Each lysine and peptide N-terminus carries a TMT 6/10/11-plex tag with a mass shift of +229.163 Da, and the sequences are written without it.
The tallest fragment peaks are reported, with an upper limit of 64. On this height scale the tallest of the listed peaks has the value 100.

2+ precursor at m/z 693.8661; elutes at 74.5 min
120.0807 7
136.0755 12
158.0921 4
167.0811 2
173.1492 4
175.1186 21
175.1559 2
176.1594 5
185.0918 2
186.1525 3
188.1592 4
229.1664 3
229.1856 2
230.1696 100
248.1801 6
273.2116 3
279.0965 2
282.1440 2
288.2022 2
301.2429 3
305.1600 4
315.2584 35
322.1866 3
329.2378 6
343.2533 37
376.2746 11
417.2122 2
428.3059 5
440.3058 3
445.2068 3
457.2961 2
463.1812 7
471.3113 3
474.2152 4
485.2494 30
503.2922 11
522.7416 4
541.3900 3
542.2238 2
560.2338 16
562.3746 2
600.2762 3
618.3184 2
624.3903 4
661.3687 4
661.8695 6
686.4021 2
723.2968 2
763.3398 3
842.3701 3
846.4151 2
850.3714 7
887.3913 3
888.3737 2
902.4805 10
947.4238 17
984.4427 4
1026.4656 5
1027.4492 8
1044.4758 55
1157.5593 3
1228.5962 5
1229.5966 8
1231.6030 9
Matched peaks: 120.0807: imm(F), 136.0755: imm(Y), 158.0921: y1-17, 167.0811: internal-PS-18, 175.1186: y1, 185.0918: internal-PS, 230.1696: tag ion, 279.0965: internal-YD, 282.1440: internal-PPS, 305.1600: y2-17, 315.2584: a1, 322.1866: y2, 343.2533: b1, 440.3058: b2, 445.2068: internal-PPSY, 463.1812: internal-PSYD, 474.2152: y7^2, 485.2494: y3, 522.7416: y8^2, 560.2338: internal-PPSYD, 600.2762: y4, 624.3903: b4, 723.2968: internal-PPSYDY, 763.3398: y5, 850.3714: y6, 902.4805: b6, 947.4238: y7, 1026.4656: y8-18, 1027.4492: y8-17, 1044.4758: y8
Suggested sequence: LPPSYDYFR - 0.99
Monoisotopic mass: 1385.7182 Da
Share of listed intensity explained: 75%
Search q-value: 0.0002
Protein's organism: Drosophila melanogaster
Neutral mass: 1385.718 Da
Order taken from the database: none

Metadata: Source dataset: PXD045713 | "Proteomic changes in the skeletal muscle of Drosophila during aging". Taxon: Drosophila melanogaster. Sample conditions: run type: fraction series; strain: w1118; material: thorax (skeletal muscle), male; mixed conditions: age 1 week and 8 weeks; fraction: 2. Proteolytic enzyme: trypsin. MS2 spectra: HCD, acquired on Orbitrap Fusion.